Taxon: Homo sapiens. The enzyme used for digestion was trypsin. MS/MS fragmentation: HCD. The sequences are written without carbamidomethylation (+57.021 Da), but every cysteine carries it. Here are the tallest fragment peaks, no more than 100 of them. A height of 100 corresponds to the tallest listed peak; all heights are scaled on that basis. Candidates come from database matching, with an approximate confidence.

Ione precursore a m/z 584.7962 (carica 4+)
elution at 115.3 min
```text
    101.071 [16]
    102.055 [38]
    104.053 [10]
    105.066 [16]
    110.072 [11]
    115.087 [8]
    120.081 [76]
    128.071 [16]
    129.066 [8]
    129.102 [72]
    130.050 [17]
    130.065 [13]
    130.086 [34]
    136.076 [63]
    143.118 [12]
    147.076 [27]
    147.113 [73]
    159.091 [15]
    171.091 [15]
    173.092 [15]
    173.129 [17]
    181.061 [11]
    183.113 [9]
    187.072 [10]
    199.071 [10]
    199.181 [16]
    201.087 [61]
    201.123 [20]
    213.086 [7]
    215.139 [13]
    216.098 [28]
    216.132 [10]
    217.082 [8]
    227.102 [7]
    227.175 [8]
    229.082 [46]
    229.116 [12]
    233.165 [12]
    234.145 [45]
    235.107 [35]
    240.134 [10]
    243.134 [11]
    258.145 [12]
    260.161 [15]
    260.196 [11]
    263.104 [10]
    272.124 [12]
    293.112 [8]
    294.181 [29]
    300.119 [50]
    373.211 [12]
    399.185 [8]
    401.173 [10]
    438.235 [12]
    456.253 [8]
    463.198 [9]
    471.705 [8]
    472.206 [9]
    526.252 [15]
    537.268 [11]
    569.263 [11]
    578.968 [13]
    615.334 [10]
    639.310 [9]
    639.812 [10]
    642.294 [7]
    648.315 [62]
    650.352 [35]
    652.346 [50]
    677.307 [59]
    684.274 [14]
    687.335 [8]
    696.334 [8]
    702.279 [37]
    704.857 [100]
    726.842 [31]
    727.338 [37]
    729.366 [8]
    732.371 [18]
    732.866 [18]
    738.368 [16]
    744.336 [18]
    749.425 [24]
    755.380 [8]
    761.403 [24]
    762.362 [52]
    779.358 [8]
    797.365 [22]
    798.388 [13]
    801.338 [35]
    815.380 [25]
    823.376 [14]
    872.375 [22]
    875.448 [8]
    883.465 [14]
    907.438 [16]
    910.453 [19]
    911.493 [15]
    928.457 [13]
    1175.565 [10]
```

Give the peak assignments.
101.071 -> immonium Q | 102.055 -> a(1) | 129.102 -> y(1)-18 | 130.086 -> y(1)-17 | 136.076 -> immonium Y | 147.113 -> y(1) | 173.092 -> y(3)-18^2+ | 216.132 -> y(2)-18 | 234.145 -> y(2) | 240.134 -> b(2)-18 | 258.145 -> b(2) | 399.185 -> b(7)-18^2+ | 526.252 -> y(4) | 569.263 -> b(5)-18 | 639.310 -> y(10)-18^2+ | 639.812 -> y(10)-17^2+ | 648.315 -> y(10)^2+ | 684.274 -> b(6)-18 | 696.334 -> y(11)-17^2+ | 704.857 -> y(11)^2+ | 761.403 -> y(12)^2+ | 797.365 -> b(7)-18 | 815.380 -> b(7) | 875.448 -> y(14)^2+ | 910.453 -> y(7) | 928.457 -> b(8)

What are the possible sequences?
EKEEADLLLEQQRLDYESK [0.99]